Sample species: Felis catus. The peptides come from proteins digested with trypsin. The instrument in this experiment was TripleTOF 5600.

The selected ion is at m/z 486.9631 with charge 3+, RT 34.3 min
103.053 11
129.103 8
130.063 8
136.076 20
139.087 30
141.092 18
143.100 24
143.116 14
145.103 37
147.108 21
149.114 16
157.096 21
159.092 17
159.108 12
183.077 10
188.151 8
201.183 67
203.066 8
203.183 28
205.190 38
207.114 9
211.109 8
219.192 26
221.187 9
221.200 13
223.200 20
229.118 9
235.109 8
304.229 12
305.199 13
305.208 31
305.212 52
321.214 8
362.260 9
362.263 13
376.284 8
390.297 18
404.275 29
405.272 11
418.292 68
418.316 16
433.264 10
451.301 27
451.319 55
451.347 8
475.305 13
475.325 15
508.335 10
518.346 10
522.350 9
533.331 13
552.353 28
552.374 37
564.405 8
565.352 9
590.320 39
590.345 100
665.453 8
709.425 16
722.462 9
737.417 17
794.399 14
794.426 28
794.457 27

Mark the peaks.
| m/z | ion |
|---|---|
| 451.319 | y1 +K(+304.21) |
| 552.374 | y2 +T |
| 665.453 | y3 +L |
| 722.462 | y4 +G |
| 418.292 | b1 +(+304.21)-I |
| 475.325 | b2 +G |
| 590.345 | b3 +D |
| 737.417 | b4 +F |
| 794.426 | b5 +G |
| 390.297 | a1 |
| 305.212 | whole tag |

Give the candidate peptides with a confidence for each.
(+304.21)-IGDFGLTK(+304.21) (confidence 99%)

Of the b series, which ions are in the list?
b1, b2, b3, b4 and b5.

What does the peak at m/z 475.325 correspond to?
Assignment for m/z 475.325: b2, i.e. the first 2 residues (IG), charge 1+.